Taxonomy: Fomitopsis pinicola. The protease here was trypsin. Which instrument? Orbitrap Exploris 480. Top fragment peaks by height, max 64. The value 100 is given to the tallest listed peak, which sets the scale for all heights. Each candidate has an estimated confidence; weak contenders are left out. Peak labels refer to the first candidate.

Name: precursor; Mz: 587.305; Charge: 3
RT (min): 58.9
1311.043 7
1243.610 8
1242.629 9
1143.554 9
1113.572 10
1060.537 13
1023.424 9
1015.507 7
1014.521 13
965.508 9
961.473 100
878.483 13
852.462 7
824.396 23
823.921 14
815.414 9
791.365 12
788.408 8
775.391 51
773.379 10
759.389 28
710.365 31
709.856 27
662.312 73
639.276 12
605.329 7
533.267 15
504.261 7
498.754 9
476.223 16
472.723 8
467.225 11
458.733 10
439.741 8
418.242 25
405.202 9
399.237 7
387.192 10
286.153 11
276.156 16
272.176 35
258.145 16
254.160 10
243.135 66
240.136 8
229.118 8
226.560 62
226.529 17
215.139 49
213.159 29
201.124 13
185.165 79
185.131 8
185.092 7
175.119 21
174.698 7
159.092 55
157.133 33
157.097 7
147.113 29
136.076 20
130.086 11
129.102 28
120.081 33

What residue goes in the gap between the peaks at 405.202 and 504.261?
The gap equals 99.059 and corresponds to valine (V), which has a residue mass of 99.068.

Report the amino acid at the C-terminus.
Lysine, symbol K.

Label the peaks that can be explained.
147.113 y1 +K | 276.156 y2 +E | 405.202 y3 +E | 504.261 y4 +V | 709.856 y11^2 | 759.389 y12^2 +V | 823.921 y13^2 +E | 243.135 b2 +IE | 878.483 b7 | 439.741 b7^2 | 129.102 y1-18 | 130.086 y1-17 | 258.145 y2-18 | 387.192 y3-18 | 815.414 y13-17^2 | 215.139 a2 | 136.076 Y immonium | 159.092 W immonium

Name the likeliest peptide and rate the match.
IEVPRPWNYTVEEK (high, 99%)

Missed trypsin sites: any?
Missed cleavages: none.

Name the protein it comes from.
2-oxoglutarate dehydrogenase, mitochondrial (DAEQUDRAFT_42688, A0A165LDA9, Daedalea quercina), residues 224 to 237 (shared; other genes: 1).

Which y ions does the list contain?
y1, y2, y3, y4, y11, y12 and y13.

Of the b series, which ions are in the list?
b2 and b7.